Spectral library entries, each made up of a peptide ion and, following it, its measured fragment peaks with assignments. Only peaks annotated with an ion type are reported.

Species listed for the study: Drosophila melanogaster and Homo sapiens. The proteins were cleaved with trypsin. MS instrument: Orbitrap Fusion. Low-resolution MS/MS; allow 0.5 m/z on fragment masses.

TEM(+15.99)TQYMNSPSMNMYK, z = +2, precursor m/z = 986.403
129.1 / 239 "y1-H2O"; 136.0 / 224 "immonium Y"; 231.2 / 627 "b2"; 310.2 / 261 "y2"; 378.0 / 584 "b3"
441.1 / 269 "y3"; 461.0 / 329 "b4-H2O"; 555.1 / 440 "y4"; 589.1 / 275 "b5-H2O"; 686.3 / 200 "y5"
770.2 / 286 "b6"; 773.2 / 274 "y6"; 870.3 / 999 "y7"; 871.3 / 211 "y7 13C"; 957.3 / 812 "y8"
977.7 / 337 "precursor-H2O 2+"; 1071.4 / 743 "y9"; 1072.3 / 292 "y9 13C"; 1202.4 / 347 "y10"
Assignment confidence: 0.99

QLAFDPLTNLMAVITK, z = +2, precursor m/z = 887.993
120.0 / 551 "immonium F"; 129.1 / 120 "y1-H2O"; 147.1 / 151 "y1"; 214.1 / 828 "a2"; 224.1 / 176 "b2-H2O"
225.1 / 185 "b2-NH3"; 242.1 / 652 "b2"; 248.1 / 224 "y2"; 295.2 / 229 "b3-H2O"; 296.1 / 281 "b3-NH3"
313.1 / 618 "b3"; 361.1 / 342 "y3"; 442.2 / 166 "y4-H2O or b4-H2O"; 443.1 / 167 "b4-NH3"; 460.2 / 201 "b4 or y4"
531.2 / 220 "y5"; 557.2 / 534 "b5-H2O"; 575.1 / 145 "b5"; 600.9 / 520 "y11 2+"; 654.3 / 88 "b6-H2O"
662.2 / 148 "y6"; 775.3 / 105 "y7"; 878.9 / 781 "precursor-H2O 2+"; 990.5 / 390 "y9"; 991.5 / 131 "y9 13C"
1103.6 / 118 "y10"; 1182.6 / 87 "y11-H2O"; 1200.6 / 999 "y11"; 1201.6 / 534 "y11 13C"; 1315.6 / 145 "y12 or b12"
Assignment confidence: 0.99

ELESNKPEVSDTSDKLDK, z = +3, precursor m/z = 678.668
129.1 / 878 "y1-H2O"; 147.1 / 302 "y1"; 215.1 / 810 "a2"; 225.1 / 330 "b2-H2O"; 243.1 / 357 "b2"
262.2 / 239 "y2"; 354.2 / 234 "b3-H2O"; 413.1 / 194 "y11 3+"; 461.2 / 210 "y8 2+"; 503.3 / 284 "y4"
504.9 / 228 "y9 2+ or b9-H2O 2+"; 554.2 / 264 "y10 2+ or b15 3+"; 556.2 / 276 "b5-NH3"; 618.3 / 242 "y5"; 667.2 / 522 "y12 2+"
672.6 / 999 "precursor-H2O 3+"; 705.3 / 294 "y6"; 731.8 / 269 "y13 2+"; 806.4 / 302 "y7"; 831.9 / 525 "y15 2+"
896.5 / 772 "y16 2+"; 909.4 / 330 "b8-H2O"; 921.3 / 328 "y8"; 1008.4 / 375 "y9"; 1009.5 / 225 "y9 13C"
Assignment confidence: 0.99

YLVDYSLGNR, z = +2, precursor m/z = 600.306
175.2 / 223 "y1"; 249.2 / 999 "a2"; 277.2 / 608 "b2"; 546.3 / 292 "y5"; 591.5 / 210 "precursor-H2O 2+"
709.3 / 536 "y6"; 710.3 / 163 "y6 13C"; 824.3 / 675 "y7"; 825.3 / 257 "y7 13C"; 893.4 / 196 "b8-H2O"
923.3 / 891 "y8"; 924.3 / 400 "y8 13C"
Assignment confidence: 0.95

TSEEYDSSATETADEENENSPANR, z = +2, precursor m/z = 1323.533
136.0 / 121 "immonium Y"; 289.2 / 288 "y2"; 317.9 / 97 "b3"; 360.2 / 134 "y3"; 440.1 / 155 "y4-NH3"
447.1 / 417 "b4"; 457.2 / 999 "y4"; 544.3 / 521 "y5"; 592.0 / 310 "b5-H2O"; 658.1 / 230 "y6"
725.1 / 201 "b6"; 787.2 / 233 "y7"; 794.2 / 144 "b7-H2O"; 881.1 / 108 "b8-H2O"; 901.3 / 345 "y8"
902.2 / 235 "y8 13C"; 1030.3 / 218 "y9"; 1053.2 / 197 "b10-H2O"; 1054.1 / 100 "b10-H2O 13C"
Assignment confidence: 0.99

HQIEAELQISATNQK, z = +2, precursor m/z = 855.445
129.1 / 530 "y1-H2O"; 147.0 / 439 "y1"; 249.1 / 341 "b2-NH3"; 266.1 / 999 "b2"; 275.1 / 217 "y2"
361.2 / 398 "b3-H2O"; 379.1 / 311 "b3"; 389.2 / 259 "y3"; 490.1 / 172 "y4 or b4-H2O"; 508.2 / 410 "b4"
544.3 / 183 "y5-NH3"; 648.3 / 536 "y6"; 649.2 / 274 "y6 13C"; 666.4 / 329 "y12 2+"; 680.3 / 230 "a6"
821.3 / 194 "b7"; 846.5 / 857 "precursor-H2O 2+"; 889.4 / 180 "y8"; 949.3 / 188 "b8"; 1062.4 / 211 "b9"
Assignment confidence: 0.99